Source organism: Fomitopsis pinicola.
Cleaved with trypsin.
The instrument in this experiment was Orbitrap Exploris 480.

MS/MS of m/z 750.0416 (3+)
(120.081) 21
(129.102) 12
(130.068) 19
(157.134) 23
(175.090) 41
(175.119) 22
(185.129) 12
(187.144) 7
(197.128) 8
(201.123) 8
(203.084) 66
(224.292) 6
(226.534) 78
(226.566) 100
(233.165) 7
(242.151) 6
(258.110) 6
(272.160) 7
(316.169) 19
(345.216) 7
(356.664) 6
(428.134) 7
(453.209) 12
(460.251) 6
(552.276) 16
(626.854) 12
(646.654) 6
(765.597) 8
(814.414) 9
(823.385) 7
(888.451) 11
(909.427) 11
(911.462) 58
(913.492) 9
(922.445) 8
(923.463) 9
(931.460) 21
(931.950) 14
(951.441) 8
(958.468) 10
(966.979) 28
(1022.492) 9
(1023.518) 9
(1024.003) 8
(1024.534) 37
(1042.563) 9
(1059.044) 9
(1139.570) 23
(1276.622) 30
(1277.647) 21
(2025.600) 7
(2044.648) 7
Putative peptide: MAIASLEQQHDLPYVVYDR, 0.99
Molecular formula: C100H154N26O31S | Mass error: +1.6 ppm | Explained intensity: 52% | Bonds covered: 12 of 18 | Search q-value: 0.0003 | Order not shown by the fragments: S5-Q9, Y14-V15, Y17-D18
Marked peaks: b(2) at 203.084 | y(7) at 911.462 | a(2) at 175.090 | y(8) at 1024.534 | y(10) at 1276.622 | y(16)^2+ at 966.979 | internal AI-CO at 157.134 | y(9) at 1139.570 | y(1) at 175.119 | y(15)^2+ at 931.460 | b(3) at 316.169 | y(4) at 552.276 | internal AI at 185.129 | y(3) at 453.209 | y(16)-NH3^2+ at 958.468 | y(17)^2+ at 1023.518 | y(6) at 814.414 | y(18)^2+ at 1059.044 | y(15)-H2O^2+ at 922.445 | internal SL at 201.123 | internal IAS at 272.160 | internal EQ at 258.110